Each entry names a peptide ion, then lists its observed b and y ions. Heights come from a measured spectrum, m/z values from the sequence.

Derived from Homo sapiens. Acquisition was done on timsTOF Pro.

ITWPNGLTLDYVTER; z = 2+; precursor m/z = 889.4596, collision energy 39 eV
401.218	47	b3+
498.271	27	b4+
612.314	12	b5+
667.341	50	y5+
669.336	23	b6+
782.368	100	y6+
782.420	51	b7+
895.452	28	y7+
996.500	23	y8+
1111.578	22	b10+
1166.605	18	y10+
1377.701	25	y12+

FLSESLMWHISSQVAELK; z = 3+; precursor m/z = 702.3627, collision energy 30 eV
348.192	96	b3+
556.309	92	y10++
566.268	58	b9++
649.349	49	y11++
666.326	55	b11++
771.411	82	y13++
879.448	66	y15++
922.964	100	y16++
923.446	61	b16++
974.552	65	y9+
979.988	59	b17++

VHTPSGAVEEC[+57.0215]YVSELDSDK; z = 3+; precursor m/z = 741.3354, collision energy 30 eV
237.135	6	b2+
262.140	7	y2+
325.666	6	b7++
338.182	19	b3+
349.172	19	y3+
375.201	10	b8++
397.182	9	y7++
439.722	22	b9++
446.717	6	y8++
464.199	22	y4+
504.243	25	b10++
522.267	3	b5+
528.248	8	y9++
577.283	11	y5+
579.289	5	b6+
584.259	16	b11++
608.264	13	y10++
650.326	10	b7+
665.790	16	b12++
672.785	18	y11++
706.325	9	y6+
715.324	29	b13++
737.306	10	y12++
749.394	26	b8+
758.840	10	b14++
786.840	8	y13++
793.357	100	y7+
823.362	9	b15++
878.437	14	b9+
879.904	4	b16++
892.426	25	y8+
894.386	3	y16++
937.417	4	b17++
942.912	5	y17++
980.933	4	b18++
993.436	6	y18++
1007.479	29	b10+
1038.447	7	b19++
1055.489	13	y9+
1167.510	6	b11+
1215.520	9	y10+
1330.573	9	b12+
1344.562	3	y11+
1429.642	1	b13+
1473.605	2	y12+

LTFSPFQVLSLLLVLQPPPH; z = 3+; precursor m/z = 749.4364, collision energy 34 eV
253.130	100	y2+
350.182	33	y3+
447.235	76	y4+
449.239	92	b4+
575.294	7	y5+
688.378	49	y6+
787.446	49	y7+
900.530	63	y8+
920.488	34	b8+
1013.614	51	y9+
1126.698	40	y10+
1213.730	8	y11+

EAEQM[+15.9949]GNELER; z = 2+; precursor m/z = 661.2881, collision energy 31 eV
304.162	5	y2+
417.246	37	y3+
458.188	25	b4+
546.288	46	y4+
605.224	39	b5+
660.331	42	y5+
717.353	100	y6+
776.288	19	b7+
864.388	40	y7+
992.447	12	y8+

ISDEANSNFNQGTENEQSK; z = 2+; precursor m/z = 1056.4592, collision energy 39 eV
717.305	47	b7+
734.332	88	y6+
1092.459	85	b10+
1220.518	100	b11+
1277.539	55	b12+
1378.587	95	b13+

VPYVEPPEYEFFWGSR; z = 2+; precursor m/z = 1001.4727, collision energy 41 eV
319.172	100	y3+
360.192	46	b3+
459.260	72	b4+
588.303	56	b5+
652.320	73	y5+
685.356	39	b6+
799.389	41	y6+
911.451	58	b8+
928.431	70	y7+
1414.643	30	y11+

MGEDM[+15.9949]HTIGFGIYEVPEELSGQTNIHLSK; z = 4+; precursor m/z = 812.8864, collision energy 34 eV
234.145	23	y2+
347.229	40	y3+
484.288	44	y4+
499.275	27	y9++
580.174	24	b5+
596.742	39	b11++
597.372	20	y5+
653.284	23	b12++
663.854	24	y12++
711.415	19	y6+
717.233	13	b6+
728.376	50	y13++
734.815	24	b13++
776.902	100	y14++
799.337	26	b14++
812.462	18	y7+
818.281	23	b7+
826.436	34	y15++
848.871	19	b15++
890.957	27	y16++
931.365	14	b8+
972.489	13	y17++
988.386	4	b9+
997.543	13	y9+
1026.440	28	b18++
1029.031	30	y18++
1057.542	24	y19++
1084.575	37	y10+
1135.455	13	b10+
1192.476	14	b11+
1305.560	6	b12+

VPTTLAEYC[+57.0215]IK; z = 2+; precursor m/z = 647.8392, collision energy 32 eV
260.197	68	y2+
298.176	49	b3+
399.224	40	b4+
420.228	39	y3+
512.308	30	b5+
583.291	30	y4+
583.345	10	b6+
712.333	24	y5+
712.388	21	b7+
783.371	28	y6+
875.451	31	b8+
896.455	100	y7+
997.502	41	y8+
1035.482	24	b9+
1098.550	67	y9+
1148.566	16	b10+
1195.603	23	y10+

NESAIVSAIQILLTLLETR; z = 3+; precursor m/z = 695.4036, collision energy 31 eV
402.162	44	b4+
405.209	31	y3+
515.246	77	b5+
518.293	100	y4+
631.377	24	y5+
732.425	48	y6+
772.384	46	b8+
845.509	46	y7+
885.468	25	b9+
958.593	50	y8+
1013.526	26	b10+
1126.610	33	b11+

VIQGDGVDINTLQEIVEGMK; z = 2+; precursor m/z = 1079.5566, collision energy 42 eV
213.160	43	b2+
278.153	46	y2+
335.175	26	y3+
341.218	40	b3+
398.240	50	b4+
464.217	36	y4+
513.267	40	b5+
563.286	42	y5+
570.288	79	b6+
669.357	100	b7+
676.370	58	y6+
784.384	43	b8+
805.412	11	y7+
897.468	65	b9+
933.471	30	y8+
1011.511	41	b10+
1046.555	24	y9+
1147.603	23	y10+
1225.642	34	b12+
1261.646	53	y11+
1374.730	5	y12+
1482.743	27	b14+
1489.757	21	y13+
1588.825	25	y14+

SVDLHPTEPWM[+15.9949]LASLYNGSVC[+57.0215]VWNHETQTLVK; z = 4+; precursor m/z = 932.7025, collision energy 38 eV
552.278	33	b5+
655.298	51	b11++
689.419	35	y6+
747.358	100	b13++
790.874	78	b14++
850.925	68	y14++
879.421	30	b8+
879.436	30	y15++
936.457	47	y16++
955.521	30	y8+
1017.989	49	y17++
1069.564	19	y9+
1118.047	32	y19++
1162.553	31	b10+

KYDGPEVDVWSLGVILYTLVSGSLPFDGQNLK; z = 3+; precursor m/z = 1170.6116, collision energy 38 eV
502.298	91	y4+
674.347	76	y6+
723.849	97	b13++
918.468	50	y8+
967.999	75	b17++
1031.552	19	y9+
1075.064	100	b19++
1118.584	74	y10+
1168.115	55	b21++
1175.605	40	y11+
1262.638	20	y12+
1296.683	57	b24++
1361.706	37	y13+

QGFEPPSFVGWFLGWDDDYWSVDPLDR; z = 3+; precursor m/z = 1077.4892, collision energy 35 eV
290.146	54	y2+
462.198	34	b4+
494.248	56	y8++
500.283	69	y4+
559.251	100	b5+
575.780	91	y9++
615.310	61	y5+
656.304	34	b6+
690.807	65	y11++
714.378	52	y6+
743.336	49	b7+
801.410	91	y7+
869.871	53	y14++
890.404	83	b8+
926.413	51	y15++
987.489	50	y8+
989.473	59	b9+
999.947	69	y16++
1046.494	47	b10+
1121.497	54	y18++
1232.573	29	b11+
1265.580	37	y10+
1379.642	6	b12+
1380.607	44	y11+
1385.135	39	y23++